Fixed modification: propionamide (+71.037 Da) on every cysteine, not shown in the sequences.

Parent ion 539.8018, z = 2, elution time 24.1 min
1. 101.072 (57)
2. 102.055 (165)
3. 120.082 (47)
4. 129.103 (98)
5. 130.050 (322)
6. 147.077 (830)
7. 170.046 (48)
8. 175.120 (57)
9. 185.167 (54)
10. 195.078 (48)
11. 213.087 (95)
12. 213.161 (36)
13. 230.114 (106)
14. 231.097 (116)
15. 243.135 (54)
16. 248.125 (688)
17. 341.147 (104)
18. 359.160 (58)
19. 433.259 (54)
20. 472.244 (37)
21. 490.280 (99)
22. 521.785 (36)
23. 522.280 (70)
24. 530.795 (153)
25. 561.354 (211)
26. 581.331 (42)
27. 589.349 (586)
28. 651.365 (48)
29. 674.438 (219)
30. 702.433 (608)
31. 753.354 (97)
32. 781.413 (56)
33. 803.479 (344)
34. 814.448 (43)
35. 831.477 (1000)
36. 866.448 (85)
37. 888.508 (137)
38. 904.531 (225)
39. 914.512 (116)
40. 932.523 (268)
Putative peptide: RIYGVLETQ 99%
PTMs: none; Calculated mass: 1077.5819 Da; Cleavages seen: 6 of 8; From protein: Small ribosomal subunit protein uS4 (rpsD, A0A1M6GAD1); Observed mass: 1077.589 Da; Specificity: one end was not made by the enzyme
Peak assignments: Imm-Q at 101.07 | Imm-E at 102.06 | y1-NH3 at 130.05 | y1 at 147.08 | internal-VL-CO at 185.17 | internal-VL at 213.16 | y2-H2O at 230.11 | y2-NH3 at 231.10 | internal-LE at 243.14 | y2 at 248.13 | y3-H2O at 359.16 | b3 at 433.26 | y4-H2O at 472.24 | b4 at 490.28 | precursor-H2O 2+ at 530.80 | a5 at 561.35 | b5 at 589.35 | a6 at 674.44 | b6 at 702.43 | a7 at 803.48 | b7-NH3 at 814.45 | b7 at 831.48 | a8 at 904.53 | b8-H2O at 914.51 | b8 at 932.52

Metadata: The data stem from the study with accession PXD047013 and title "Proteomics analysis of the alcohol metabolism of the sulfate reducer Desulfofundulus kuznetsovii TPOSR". Taxonomy: Desulfofundulus sp. TPOSR. Experimental condition: strain: TPOSR (DSM 110707); genome: GCF_011393055.1; material: cells; treatment: lactate (20 mM) as electron donor; time: mid-exponential phase. Proteolysis: trypsin. Instrument and fragmentation method: Orbitrap Exploris 480, HCD.